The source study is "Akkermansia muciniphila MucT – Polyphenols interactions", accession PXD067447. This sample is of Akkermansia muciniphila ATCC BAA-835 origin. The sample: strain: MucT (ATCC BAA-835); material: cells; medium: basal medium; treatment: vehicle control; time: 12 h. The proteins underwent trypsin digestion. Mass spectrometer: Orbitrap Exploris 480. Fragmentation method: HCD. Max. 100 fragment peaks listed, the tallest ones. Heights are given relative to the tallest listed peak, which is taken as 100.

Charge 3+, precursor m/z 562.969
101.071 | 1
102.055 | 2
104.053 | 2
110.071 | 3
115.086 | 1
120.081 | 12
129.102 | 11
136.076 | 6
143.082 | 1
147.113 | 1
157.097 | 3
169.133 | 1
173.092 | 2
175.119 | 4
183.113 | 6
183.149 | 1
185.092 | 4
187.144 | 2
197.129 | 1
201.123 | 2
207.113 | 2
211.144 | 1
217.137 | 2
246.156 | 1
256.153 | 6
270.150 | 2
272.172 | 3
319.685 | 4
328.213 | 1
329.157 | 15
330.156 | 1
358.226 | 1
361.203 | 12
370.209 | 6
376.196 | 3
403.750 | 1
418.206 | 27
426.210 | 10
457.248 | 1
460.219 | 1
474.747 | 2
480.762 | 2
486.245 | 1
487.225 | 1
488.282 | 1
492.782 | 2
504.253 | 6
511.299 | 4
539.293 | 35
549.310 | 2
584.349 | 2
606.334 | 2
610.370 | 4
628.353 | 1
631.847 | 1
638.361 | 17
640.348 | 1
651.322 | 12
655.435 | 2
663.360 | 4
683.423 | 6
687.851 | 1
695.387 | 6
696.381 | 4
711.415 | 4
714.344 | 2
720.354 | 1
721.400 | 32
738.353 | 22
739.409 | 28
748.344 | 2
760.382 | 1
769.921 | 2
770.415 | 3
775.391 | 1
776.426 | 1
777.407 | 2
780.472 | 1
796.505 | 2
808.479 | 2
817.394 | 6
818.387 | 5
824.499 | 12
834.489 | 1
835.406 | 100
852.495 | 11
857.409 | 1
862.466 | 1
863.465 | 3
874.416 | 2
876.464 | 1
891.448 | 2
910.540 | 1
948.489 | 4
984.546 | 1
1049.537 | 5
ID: RGDPIVTLPSFQNSR
How sure: 0.99
PTMs: none
Molecular formula: C73H119N23O23
Monoisotopic mass: 1685.8849 Da
Intensity explained: 77%
Bonds covered: 11 of 14
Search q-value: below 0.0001
Protein match: Sulfate adenylyltransferase subunit 1 (cysN, B2URN7)
Protein positions: 262-276
Species: Akkermansia muciniphila
Neutral mass: 1685.885 Da
Residues whose order the peaks leave open: R1-D3, N13-S14
Peaks accounted for:
* 835.406 = y_7
* 539.293 = b_5
* 721.400 = b_7-H2O
* 739.409 = b_7
* 418.206 = y_7(2+)
* 738.353 = y_6
* 638.361 = b_6
* 329.157 = b_3
* 824.499 = a_8
* 361.203 = b_7-H2O(2+)
* 651.322 = y_5
* 120.081 = imm(F)
* 852.495 = b_8
* 426.210 = b_4
* 370.209 = b_7(2+)
* 183.113 = int. VT-H2O
* 504.253 = y_4
* 817.394 = y_7-H2O
* 1049.537 = y_9
* 818.387 = y_7-NH3
* 511.299 = a_5
* 175.119 = y_1
* 948.489 = y_8
* 711.415 = a_7
* 185.092 = int. PS
* 319.685 = b_6(2+)
* 610.370 = a_6
* 157.097 = int. PS-CO
* 376.196 = y_3
* 270.150 = b_5(2+)
* 201.123 = int. VT
* 474.747 = y_8(2+)
* 486.245 = y_4-H2O
* 487.225 = y_4-NH3
* 460.219 = int. PSFQ
* 211.144 = int. PI
* 183.149 = int. PI-CO
* 101.071 = imm(Q)
* 834.489 = b_8-H2O